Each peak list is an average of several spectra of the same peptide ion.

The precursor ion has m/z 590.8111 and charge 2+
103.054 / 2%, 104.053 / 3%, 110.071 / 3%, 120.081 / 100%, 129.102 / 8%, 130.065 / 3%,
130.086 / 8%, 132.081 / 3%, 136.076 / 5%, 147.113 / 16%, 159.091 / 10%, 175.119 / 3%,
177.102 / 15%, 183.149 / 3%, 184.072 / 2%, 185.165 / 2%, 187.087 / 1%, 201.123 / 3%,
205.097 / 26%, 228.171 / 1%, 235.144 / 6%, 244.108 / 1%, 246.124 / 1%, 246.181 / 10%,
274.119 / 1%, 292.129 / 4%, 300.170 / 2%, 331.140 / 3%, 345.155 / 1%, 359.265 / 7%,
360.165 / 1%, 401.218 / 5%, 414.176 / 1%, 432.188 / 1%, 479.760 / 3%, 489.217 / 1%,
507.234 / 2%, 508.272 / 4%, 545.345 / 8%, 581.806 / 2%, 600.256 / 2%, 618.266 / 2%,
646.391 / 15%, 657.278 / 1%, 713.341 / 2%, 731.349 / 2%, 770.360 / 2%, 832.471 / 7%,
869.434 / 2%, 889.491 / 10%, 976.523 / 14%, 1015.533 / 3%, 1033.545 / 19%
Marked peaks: 120.081 immonium F, 129.102 y1-H2O, 130.086 y1-NH3, 147.113 y1, 159.091 immonium W, 177.102 a2, 187.087 b2-H2O, 205.097 b2, 228.171 y2-H2O, 244.108 int GW, 246.181 y2, 274.119 b3-H2O, 292.129 b3, 300.170 int WL, 331.140 b4-H2O, 345.155 int GWT, 359.265 y3, 401.218 int TWL, 432.188 int SGWT, 479.760 y8-H2O(2+), 508.272 y9-H2O(2+), 545.345 y4, 581.806 prec-H2O(2+), 618.266 b6-H2O, 646.391 y5, 832.471 y6, 889.491 y7, 976.523 y8, 1015.533 y9-H2O, 1033.545 y9
Sequences that fit:
1) FGSGWTWLVK (0.99)
Modified residues: none; Calculated mass: 1179.6077 Da; Bond coverage: 9 of 9; Protein's organism: Escherichia coli; Residues the ladder does not order: none

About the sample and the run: The material is from Escherichia coli. The data were collected using HCD fragmentation.